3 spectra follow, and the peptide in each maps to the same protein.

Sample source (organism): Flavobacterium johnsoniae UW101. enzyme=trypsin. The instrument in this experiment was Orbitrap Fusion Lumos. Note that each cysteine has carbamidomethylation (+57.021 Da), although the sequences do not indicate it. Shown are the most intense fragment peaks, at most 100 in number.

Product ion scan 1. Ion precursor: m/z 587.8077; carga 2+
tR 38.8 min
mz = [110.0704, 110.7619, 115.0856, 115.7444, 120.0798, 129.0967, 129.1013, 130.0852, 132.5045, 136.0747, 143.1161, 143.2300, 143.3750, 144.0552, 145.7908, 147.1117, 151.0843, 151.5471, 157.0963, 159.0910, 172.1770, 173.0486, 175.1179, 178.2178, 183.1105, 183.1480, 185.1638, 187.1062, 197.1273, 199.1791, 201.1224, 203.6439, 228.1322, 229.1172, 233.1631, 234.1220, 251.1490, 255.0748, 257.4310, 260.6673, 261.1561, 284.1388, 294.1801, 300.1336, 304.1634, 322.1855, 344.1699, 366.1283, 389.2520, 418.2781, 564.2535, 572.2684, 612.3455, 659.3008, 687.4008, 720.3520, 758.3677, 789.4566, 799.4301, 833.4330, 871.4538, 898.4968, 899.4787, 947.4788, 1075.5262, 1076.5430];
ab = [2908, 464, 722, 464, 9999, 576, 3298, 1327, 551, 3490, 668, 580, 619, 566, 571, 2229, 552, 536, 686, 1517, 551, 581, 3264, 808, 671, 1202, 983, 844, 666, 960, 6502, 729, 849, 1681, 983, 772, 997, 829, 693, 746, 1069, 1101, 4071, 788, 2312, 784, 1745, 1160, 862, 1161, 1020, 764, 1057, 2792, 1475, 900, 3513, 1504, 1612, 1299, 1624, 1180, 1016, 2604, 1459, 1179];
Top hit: VGFLVSYDFK
Reliability: very strong, 99%
Annotation: 120.0798 (immonium F) | 129.1013 (a2) | 130.0852 (y1-NH3) | 136.0747 (immonium Y) | 147.1117 (y1) | 157.0963 (b2) | 294.1801 (y2) | 304.1634 (b3) | 366.1283 (int. SYD) | 572.2684 (y4) | 659.3008 (y5) | 758.3677 (y6) | 871.4538 (y7)

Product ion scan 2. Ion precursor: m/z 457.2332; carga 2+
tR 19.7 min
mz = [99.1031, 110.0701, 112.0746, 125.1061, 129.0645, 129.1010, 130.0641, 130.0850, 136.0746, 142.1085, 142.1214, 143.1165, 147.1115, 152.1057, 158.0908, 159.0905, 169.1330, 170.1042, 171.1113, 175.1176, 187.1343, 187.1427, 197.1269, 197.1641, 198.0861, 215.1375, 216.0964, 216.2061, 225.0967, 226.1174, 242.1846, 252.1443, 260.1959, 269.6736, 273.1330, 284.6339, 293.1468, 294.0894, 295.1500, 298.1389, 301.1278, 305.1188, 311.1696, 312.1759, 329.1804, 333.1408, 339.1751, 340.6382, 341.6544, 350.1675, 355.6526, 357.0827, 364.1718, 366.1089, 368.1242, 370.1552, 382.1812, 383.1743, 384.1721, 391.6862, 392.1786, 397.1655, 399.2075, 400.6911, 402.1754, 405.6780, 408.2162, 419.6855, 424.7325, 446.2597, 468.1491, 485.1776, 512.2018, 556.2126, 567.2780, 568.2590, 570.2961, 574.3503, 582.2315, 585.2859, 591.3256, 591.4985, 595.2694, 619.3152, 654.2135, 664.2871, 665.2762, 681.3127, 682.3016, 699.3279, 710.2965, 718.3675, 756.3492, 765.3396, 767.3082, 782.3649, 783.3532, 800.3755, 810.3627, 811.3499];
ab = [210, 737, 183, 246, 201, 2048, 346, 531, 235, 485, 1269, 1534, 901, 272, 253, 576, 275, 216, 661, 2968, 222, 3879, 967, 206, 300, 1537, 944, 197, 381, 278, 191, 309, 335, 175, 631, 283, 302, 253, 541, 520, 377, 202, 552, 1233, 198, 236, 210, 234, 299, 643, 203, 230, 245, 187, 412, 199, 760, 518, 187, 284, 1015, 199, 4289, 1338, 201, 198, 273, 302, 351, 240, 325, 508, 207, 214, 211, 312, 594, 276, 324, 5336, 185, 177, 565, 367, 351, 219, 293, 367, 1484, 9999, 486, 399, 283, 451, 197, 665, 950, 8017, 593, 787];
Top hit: ITNWSHR
Reliability: very strong, 99%
Annotation: 110.0701 (immonium H) | 158.0908 (y1-NH3) | 159.0905 (immonium W) | 175.1176 (y1) | 187.1427 (a2) | 197.1269 (b2-H2O) | 198.0861 (int. TN-H2O) | 215.1375 (b2) | 216.0964 (int. TN) | 225.0967 (int. SH) | 273.1330 (int. NW-CO) | 284.6339 (y4-NH3++) | 293.1468 (y4++) | 295.1500 (y2-NH3) | 301.1278 (int. NW) | 311.1696 (b3-H2O) | 312.1759 (y2) | 329.1804 (b3) | 341.6544 (y5-NH3++) | 350.1675 (y5++) | 382.1812 (y3-NH3) | 391.6862 (y6-H2O++) | 392.1786 (y6-NH3++) | 399.2075 (y3) | 400.6911 (y6++) | 402.1754 (int. TNW) | 567.2780 (y4-H2O) | 568.2590 (y4-NH3) | 585.2859 (y4) | 681.3127 (y5-H2O) | 682.3016 (y5-NH3) | 699.3279 (y5) | 782.3649 (y6-H2O) | 783.3532 (y6-NH3) | 800.3755 (y6)

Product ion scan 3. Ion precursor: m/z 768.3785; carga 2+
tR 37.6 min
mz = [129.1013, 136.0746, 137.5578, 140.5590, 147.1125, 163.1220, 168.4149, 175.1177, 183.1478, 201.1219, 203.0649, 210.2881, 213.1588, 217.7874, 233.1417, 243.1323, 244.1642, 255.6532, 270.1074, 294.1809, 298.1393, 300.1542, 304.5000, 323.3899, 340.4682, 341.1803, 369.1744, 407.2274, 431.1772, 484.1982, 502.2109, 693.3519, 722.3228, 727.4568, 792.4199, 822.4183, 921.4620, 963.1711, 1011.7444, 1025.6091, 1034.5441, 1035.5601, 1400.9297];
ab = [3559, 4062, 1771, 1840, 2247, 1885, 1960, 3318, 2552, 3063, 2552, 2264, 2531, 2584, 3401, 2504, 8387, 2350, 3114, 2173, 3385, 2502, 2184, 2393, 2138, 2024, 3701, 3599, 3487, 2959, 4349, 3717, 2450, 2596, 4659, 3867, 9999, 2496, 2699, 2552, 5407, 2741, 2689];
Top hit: DSLDAIEVATNYPK
Reliability: very strong, 99%
Annotation: 129.1013 (y1-H2O) | 136.0746 (immonium Y) | 147.1125 (y1) | 201.1219 (int. SL) | 203.0649 (b2) | 243.1323 (int. IE) | 244.1642 (y2) | 298.1393 (b3-H2O) | 300.1542 (int. LDA) | 407.2274 (y3) | 431.1772 (b4) | 484.1982 (b5-H2O) | 502.2109 (b5) | 693.3519 (y6) | 792.4199 (y7) | 921.4620 (y8) | 1034.5441 (y9)

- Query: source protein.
  Glycosyl transferase family 2 (Fjoh_1032, A5FL59).

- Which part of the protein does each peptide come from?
  VGFLVSYDFK (4-13), DSLDAIEVATNYPK (155-168), ITNWSHR (203-209).

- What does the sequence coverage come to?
  The peptides include 31 of the 300 residues of the protein (10%).